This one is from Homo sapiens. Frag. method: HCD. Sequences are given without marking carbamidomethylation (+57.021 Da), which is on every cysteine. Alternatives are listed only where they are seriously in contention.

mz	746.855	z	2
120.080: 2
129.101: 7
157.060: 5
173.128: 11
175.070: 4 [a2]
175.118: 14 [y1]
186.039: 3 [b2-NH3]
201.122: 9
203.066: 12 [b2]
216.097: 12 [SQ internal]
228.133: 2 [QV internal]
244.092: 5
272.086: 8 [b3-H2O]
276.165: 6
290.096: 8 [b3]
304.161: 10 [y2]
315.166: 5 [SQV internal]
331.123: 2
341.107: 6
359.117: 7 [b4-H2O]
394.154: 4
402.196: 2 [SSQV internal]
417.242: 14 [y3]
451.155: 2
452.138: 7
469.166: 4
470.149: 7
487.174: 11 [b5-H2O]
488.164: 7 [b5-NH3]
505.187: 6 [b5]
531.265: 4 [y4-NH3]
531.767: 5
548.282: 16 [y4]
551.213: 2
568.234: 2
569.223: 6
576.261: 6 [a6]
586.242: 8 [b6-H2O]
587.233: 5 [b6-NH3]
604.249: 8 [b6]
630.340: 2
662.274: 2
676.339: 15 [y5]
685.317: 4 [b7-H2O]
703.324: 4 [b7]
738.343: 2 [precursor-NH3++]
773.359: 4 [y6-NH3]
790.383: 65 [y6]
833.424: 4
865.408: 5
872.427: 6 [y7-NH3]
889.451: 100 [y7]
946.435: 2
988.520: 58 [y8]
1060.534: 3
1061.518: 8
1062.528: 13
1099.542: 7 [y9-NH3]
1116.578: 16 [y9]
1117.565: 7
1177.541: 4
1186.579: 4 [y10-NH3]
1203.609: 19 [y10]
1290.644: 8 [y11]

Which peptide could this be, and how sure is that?
- SN[Deamidated]SSQVVNQMLER (99%)

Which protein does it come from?
Aldehyde dehydrogenase family 3 member B2 (ALDH3B2, P48448), residues 287 to 299.

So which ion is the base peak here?
m/z 889.451 corresponds to y7, i.e. the last 7 residues (VNQMLER), charge 1+.

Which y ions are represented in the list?
y1, y2, y3, y4, y5, y6, y7, y8, y9, y10 and y11.